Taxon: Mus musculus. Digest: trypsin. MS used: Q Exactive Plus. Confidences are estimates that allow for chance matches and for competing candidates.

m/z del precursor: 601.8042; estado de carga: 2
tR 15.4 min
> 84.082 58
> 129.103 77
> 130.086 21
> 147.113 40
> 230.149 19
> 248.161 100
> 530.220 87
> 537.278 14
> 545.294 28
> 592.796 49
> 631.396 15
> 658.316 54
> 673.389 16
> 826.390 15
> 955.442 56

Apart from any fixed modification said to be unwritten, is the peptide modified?
No modification to report.

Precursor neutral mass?
1201.594 Da, i.e. (m/z − 1.00728) × 2.

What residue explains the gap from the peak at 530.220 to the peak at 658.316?
Peak-to-peak difference 128.096; matches lysine (K), residue mass 128.095.

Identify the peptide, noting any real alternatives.
EREDKPAETK [0.99]

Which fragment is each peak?
y1: 147.113
y2: 248.161
y5: 545.294
y6: 673.389
y9^2: 537.278
b4: 530.220
b5: 658.316
b8: 955.442
y1-H2O: 129.103
y1-NH3: 130.086
y2-H2O: 230.149
prec-H2O^2: 592.796
immonium K-NH3: 84.082

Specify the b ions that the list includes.
b4, b5 and b8.

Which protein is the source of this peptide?
LIM domain and actin-binding protein 1 (Lima1, Q9ERG0), residues 515 to 524.

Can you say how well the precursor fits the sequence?
The m/z should be 601.8042 in theory, so the error is 0.0 ppm.

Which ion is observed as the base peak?
It is y2 at m/z 248.161: the last 2 residues (TK), charge 1+.